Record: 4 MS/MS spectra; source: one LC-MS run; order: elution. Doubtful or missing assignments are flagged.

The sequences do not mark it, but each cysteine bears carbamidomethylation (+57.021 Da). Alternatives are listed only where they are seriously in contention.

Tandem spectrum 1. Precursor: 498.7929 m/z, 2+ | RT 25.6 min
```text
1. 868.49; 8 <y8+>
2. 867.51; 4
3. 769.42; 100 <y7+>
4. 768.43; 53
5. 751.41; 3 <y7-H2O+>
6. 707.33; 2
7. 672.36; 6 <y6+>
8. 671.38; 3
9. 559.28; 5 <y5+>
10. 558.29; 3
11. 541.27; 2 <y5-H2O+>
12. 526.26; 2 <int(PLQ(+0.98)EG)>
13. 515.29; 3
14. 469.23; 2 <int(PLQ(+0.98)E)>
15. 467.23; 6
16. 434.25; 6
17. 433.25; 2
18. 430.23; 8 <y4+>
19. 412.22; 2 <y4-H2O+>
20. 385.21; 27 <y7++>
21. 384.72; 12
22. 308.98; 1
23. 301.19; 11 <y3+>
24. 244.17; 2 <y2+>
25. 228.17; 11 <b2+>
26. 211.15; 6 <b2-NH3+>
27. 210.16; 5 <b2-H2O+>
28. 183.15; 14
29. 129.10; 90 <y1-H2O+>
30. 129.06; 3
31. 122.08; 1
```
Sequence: KVPLQ(+0.98)EGPK
How sure: 0.99

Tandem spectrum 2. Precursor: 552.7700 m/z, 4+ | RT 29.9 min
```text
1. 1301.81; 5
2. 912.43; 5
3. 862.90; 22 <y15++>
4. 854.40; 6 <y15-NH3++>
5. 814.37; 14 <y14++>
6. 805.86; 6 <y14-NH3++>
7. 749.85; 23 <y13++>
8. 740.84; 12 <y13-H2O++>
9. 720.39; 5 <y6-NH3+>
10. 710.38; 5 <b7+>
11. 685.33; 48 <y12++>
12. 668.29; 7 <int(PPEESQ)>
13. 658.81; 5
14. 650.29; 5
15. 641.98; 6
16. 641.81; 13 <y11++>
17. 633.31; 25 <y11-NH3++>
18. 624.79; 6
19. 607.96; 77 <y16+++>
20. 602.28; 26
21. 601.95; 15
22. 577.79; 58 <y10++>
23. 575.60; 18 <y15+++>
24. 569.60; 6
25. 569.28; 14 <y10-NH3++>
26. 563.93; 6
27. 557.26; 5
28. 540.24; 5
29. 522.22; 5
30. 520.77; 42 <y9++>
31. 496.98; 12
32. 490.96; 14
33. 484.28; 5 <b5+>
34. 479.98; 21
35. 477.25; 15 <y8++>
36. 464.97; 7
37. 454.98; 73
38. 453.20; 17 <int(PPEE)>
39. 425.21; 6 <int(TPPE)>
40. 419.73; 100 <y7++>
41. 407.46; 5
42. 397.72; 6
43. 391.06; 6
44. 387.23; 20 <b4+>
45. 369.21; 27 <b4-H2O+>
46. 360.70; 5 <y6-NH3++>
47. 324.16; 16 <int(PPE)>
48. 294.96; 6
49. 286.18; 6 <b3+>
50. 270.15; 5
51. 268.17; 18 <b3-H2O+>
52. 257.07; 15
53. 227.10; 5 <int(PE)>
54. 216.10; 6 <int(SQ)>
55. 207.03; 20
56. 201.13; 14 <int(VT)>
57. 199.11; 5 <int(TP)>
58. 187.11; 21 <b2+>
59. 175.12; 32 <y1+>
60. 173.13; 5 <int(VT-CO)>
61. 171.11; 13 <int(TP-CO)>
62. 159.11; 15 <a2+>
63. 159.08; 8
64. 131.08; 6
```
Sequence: VSVTPPEESQNSDTPPRPDR
How sure: 0.90

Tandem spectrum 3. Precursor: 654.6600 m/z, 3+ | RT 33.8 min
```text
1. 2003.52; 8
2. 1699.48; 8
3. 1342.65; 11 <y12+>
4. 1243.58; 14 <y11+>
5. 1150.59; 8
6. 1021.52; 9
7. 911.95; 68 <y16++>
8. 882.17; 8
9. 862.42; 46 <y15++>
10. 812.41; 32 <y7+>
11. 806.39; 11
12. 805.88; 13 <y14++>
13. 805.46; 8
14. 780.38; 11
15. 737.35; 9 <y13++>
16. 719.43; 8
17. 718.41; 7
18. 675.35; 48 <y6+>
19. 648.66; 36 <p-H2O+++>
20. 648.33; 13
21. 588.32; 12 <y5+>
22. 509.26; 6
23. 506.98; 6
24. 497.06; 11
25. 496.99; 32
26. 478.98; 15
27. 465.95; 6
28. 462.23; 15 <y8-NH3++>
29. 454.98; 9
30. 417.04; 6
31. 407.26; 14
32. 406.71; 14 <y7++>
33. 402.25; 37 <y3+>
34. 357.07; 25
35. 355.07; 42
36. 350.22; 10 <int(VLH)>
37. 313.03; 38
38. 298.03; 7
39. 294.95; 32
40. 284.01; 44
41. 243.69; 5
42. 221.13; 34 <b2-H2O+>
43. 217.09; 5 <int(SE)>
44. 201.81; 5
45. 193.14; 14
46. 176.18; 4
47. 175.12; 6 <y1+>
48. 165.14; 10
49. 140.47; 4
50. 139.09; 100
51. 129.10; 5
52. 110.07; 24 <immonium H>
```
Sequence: (+42.01)-PVLHMVSSEQHSADLNR
How sure: 0.99

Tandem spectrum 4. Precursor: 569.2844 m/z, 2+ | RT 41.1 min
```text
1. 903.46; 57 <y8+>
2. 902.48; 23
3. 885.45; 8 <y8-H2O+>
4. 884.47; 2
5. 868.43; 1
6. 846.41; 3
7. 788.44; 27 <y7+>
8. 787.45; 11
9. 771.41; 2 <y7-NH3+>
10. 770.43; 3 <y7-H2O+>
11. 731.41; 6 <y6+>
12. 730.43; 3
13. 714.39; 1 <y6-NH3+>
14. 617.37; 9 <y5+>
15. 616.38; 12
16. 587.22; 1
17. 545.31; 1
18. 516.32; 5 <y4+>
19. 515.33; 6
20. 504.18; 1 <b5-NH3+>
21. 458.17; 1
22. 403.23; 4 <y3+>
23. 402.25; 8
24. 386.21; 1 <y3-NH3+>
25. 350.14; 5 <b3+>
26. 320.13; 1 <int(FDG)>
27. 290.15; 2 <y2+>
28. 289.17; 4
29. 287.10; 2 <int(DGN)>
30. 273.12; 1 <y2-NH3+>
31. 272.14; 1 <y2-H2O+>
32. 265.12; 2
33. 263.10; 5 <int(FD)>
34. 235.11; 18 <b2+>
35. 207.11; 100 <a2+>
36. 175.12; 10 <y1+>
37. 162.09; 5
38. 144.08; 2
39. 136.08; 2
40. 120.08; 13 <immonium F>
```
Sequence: SFDGNTLLN(+0.98)R
How sure: 0.60
Next best: SFDGN(+0.98)TLLNR (confidence 0.35)
The site of the modification is ambiguous.

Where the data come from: The biological material was derived from Homo sapiens. Proteolysis was carried out with trypsin. Fragmentation technique: HCD.